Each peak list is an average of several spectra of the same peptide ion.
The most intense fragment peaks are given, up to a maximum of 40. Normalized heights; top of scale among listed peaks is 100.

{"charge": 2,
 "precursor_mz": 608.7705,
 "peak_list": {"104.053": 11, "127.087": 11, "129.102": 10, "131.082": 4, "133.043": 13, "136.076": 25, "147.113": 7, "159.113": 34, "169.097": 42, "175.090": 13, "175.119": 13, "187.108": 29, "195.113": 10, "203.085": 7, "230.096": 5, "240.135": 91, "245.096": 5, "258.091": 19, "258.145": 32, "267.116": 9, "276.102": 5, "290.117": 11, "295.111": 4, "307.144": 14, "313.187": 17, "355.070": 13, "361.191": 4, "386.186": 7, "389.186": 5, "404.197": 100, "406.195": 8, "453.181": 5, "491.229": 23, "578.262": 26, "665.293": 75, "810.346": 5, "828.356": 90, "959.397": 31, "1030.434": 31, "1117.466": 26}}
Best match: VSAMYSSSPC(cam)K [0.99]
Monoisotopic mass: 1215.5264 Da; Intensity explained: 91%; Bonds covered: 10 of 10
Assigned peaks:
m/z 147.113: y1 +K
m/z 307.144: y2 +C(cam)
m/z 404.197: y3 +P
m/z 491.229: y4 +S
m/z 578.262: y5 +S
m/z 665.293: y6 +S
m/z 828.356: y7 +Y
m/z 959.397: y8 +M
m/z 1030.434: y9 +A
m/z 1117.466: y10 +S
m/z 187.108: b2 +VS
m/z 258.145: b3 +A
m/z 389.186: b4 +M
m/z 129.102: y1-H2O
m/z 290.117: y2-NH3
m/z 386.186: y3-H2O
m/z 810.346: y7-H2O
m/z 169.097: b2-H2O
m/z 240.135: b3-H2O
m/z 159.113: a2
m/z 361.191: a4
m/z 175.090: int AM-CO
m/z 203.085: int AM
m/z 230.096: int PC(cam)-CO
m/z 258.091: int PC(cam)
m/z 267.116: int MY-CO
m/z 295.111: int MY
m/z 453.181: int SAMY
m/z 104.053: imm(M)
m/z 133.043: imm(C(cam))
m/z 136.076: imm(Y)

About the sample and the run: In terms of species, the sample is from Homo sapiens. Which fragmentation method? HCD.